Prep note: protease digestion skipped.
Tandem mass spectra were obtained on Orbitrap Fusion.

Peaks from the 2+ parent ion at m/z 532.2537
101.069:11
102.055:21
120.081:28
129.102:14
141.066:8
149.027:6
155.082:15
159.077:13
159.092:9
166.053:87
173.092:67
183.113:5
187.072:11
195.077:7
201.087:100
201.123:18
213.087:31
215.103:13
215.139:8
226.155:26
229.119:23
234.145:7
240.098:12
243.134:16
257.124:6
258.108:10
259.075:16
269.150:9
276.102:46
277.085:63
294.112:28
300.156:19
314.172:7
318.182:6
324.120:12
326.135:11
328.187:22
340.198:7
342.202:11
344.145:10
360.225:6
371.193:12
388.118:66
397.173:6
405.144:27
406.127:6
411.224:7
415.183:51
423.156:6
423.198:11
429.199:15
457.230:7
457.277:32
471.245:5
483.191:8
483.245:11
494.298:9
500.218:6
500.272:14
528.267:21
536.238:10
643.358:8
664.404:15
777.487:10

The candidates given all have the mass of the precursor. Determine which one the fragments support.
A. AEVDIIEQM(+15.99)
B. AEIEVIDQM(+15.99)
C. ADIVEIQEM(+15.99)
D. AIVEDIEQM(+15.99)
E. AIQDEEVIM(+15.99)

A, i.e. AEVDIIEQM(+15.99). Matching the b and y ions to the spectrum gives 8 for A, 4 for B, 6 for C, 5 for D and 1 for E.

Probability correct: 99%
Peak annotations: immonium E (102.055), y1 (166.053), a2 (173.092), b2 (201.087), int. EV-CO (201.123), int. VD (215.103), int. IE-CO (215.139), int. EV (229.119), int. EQ-H2O (240.098), int. IE (243.134), int. EQ (258.108), y2-H2O (276.102), y2-NH3 (277.085), y2 (294.112), b3 (300.156), int. EVD-H2O (326.135), int. VDI (328.187), int. DII (342.202), int. EVD (344.145), int. IEQ (371.193), b4-H2O (397.173), y3-H2O (405.144), y3-NH3 (406.127), b4 (415.183), y3 (423.156), int. EVDI (457.230), int. DIIE (471.245), a5 (500.272), b5 (528.267), y4 (536.238)